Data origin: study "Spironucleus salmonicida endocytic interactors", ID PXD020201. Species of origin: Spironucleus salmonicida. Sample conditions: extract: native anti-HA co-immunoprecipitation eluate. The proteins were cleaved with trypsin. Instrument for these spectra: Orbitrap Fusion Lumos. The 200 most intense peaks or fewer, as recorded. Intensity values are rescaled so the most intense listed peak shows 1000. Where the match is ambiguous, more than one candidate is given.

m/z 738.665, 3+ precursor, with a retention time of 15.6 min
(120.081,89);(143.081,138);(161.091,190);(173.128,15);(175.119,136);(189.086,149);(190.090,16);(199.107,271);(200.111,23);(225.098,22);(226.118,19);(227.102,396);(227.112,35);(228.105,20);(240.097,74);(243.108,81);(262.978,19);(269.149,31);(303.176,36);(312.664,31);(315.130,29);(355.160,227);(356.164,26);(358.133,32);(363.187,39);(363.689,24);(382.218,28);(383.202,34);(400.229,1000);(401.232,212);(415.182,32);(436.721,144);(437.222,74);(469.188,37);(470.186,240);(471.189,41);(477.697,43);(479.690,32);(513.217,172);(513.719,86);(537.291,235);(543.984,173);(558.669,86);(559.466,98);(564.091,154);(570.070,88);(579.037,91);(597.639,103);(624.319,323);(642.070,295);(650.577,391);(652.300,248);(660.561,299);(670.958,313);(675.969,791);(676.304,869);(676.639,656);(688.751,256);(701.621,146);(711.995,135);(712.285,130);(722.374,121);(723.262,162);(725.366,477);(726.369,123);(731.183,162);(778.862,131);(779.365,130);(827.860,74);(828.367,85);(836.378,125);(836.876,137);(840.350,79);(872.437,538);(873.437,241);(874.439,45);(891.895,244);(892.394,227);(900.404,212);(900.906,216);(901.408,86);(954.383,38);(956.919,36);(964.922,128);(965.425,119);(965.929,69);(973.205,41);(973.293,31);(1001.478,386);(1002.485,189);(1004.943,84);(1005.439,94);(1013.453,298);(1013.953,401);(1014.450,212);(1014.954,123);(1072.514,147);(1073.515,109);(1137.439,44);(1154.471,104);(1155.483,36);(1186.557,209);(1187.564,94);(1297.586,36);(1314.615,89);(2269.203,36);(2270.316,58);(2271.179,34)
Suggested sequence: STPEQDNQQNAEFTSHPQR
Certainty: confident
Calculated mass: 2212.9734 Da
Intensity explained: 74%
Observed mass: 2212.973 Da
Order taken from the database: S1-T2, N7-Q8
Interpreted peaks:
mz,ion
120.08,immonium F
161.09,a2
175.12,y1
189.09,b2
190.09,b2 isotope
199.11,internal TP
200.11,internal TP isotope
225.10,internal SH
226.12,internal PQ
227.10,internal PE
228.11,internal PE isotope
243.11,internal NQ
269.15,y4^2
303.18,y2
312.66,y5^2
315.13,internal NAE
355.16,internal PEQ
356.16,internal PEQ isotope
358.13,internal QDN
363.19,y6^2
363.69,y6^2 isotope
382.22,y3-H2O
383.20,y3-NH3
400.23,y3
401.23,y3 isotope
415.18,b4
436.72,y7^2
437.22,y7^2 isotope
470.19,internal PEQD
471.19,internal PEQD isotope
537.29,y4
624.32,y5
675.97,y17^3
676.30,y17^3 isotope
676.64,y17^3 2nd isotope
712.29,internal PEQDNQ
725.37,y6
726.37,y6 isotope
778.86,y13^2
779.37,y13^2 isotope
827.86,y14-NH3^2
828.37,y14-NH3^2 isotope
836.38,y14^2
836.88,y14^2 isotope
872.44,y7
873.44,y7 isotope
874.44,y7 2nd isotope
891.90,y15-NH3^2
892.39,y15-NH3^2 isotope
900.40,y15^2
900.91,y15^2 isotope
901.41,y15^2 2nd isotope
964.92,y16^2
965.43,y16^2 isotope
965.93,y16^2 2nd isotope
1001.48,y8
1002.49,y8 isotope
1004.94,y17-NH3^2
1005.44,y17-NH3^2 isotope
1013.45,y17^2
1013.95,y17^2 isotope
1014.45,y17^2 2nd isotope
1014.95,y17^2 3rd isotope
1072.51,y9
1073.52,y9 isotope
1186.56,y10
1187.56,y10 isotope
1297.59,y11-NH3
1314.62,y11